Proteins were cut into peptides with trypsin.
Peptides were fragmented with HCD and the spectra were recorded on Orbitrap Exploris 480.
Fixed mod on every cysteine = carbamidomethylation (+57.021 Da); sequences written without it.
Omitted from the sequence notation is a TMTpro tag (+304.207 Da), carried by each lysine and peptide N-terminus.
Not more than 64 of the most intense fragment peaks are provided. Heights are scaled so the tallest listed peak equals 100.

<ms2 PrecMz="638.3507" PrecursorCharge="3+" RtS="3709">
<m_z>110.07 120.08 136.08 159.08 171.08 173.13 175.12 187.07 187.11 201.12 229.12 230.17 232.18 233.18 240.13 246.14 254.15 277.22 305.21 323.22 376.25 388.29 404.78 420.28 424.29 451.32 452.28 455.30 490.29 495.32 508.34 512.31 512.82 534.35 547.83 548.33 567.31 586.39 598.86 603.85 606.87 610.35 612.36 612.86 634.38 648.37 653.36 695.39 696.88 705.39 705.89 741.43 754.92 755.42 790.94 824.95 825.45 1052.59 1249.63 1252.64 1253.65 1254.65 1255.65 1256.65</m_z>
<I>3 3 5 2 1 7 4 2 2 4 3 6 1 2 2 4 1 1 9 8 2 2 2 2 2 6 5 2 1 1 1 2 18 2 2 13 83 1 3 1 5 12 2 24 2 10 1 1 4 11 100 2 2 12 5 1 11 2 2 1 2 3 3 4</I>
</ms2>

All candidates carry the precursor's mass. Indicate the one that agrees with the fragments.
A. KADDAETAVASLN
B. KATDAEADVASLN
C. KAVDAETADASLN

It is B, KATDAEADVASLN. Totals of matched b and y ions: 5 for A, 10 for B and 4 for C.

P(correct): 0.99
Fragment matches: AS internal (159.08); SL-CO internal (173.13); DA internal (187.07); SL internal (201.12); y2-NH3 (229.12); y2 (246.14); cleaved tag (305.21); b2²⁺ (404.78); b3²⁺ (455.30); b4²⁺ (512.82); b5²⁺ (548.33); b6-H2O²⁺ (603.85); b6²⁺ (612.86); b7²⁺ (648.37); b8-H2O²⁺ (696.88); b8²⁺ (705.89); b9²⁺ (755.42); b10²⁺ (790.94); b11-H2O²⁺ (825.45)